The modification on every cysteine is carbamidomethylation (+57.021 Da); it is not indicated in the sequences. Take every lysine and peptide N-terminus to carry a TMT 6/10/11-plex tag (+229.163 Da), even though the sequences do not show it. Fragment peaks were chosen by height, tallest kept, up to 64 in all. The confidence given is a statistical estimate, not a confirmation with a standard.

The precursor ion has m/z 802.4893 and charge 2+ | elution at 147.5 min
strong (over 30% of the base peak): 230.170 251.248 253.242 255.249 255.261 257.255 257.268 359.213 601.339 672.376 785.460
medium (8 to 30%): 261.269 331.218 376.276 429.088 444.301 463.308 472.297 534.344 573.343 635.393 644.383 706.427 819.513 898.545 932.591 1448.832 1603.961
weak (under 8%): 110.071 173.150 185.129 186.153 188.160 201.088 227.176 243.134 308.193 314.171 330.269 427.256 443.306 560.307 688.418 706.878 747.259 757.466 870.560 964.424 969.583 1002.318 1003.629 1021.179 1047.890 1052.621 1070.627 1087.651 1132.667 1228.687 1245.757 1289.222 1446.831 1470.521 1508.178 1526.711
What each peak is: y1 376.276, y2 463.308, y3 534.344, y4 635.393, y5 706.427, y6 819.513, y7 932.591, y8 1003.629, y9 1132.667, y10 1245.757, b1 359.213, b2 472.297, b3 601.339, b4 672.376, b5 785.460, b6 898.545, b7 969.583, b8 1070.627, b10 1228.687, y5-H2O 688.418, b8-H2O 1052.621, a1 331.218, a2 444.301, a3 573.343, a4 644.383, a5 757.466, precursor 1603.961, internal-AL 185.129, internal-EA 201.088, internal-LL 227.176, internal-LE 243.134, internal-LEA 314.171, internal-LEAL 427.256, tag ion 230.170
Best match: ELEALLATASK
Confidence: secure
Mods: only the fixed ones; Molecular formula: C66[13C]8H128N14[15N]2O22; Theoretical neutral mass: 1602.9598 Da; Share of listed intensity explained: 53%; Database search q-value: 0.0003; Measured neutral mass: 1602.964 Da

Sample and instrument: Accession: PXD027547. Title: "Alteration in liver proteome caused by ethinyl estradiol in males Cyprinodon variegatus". Sample organism: Cyprinodon variegatus. Enzyme used for proteolysis: trypsin. Mass spectrometer used: LTQ Orbitrap Elite.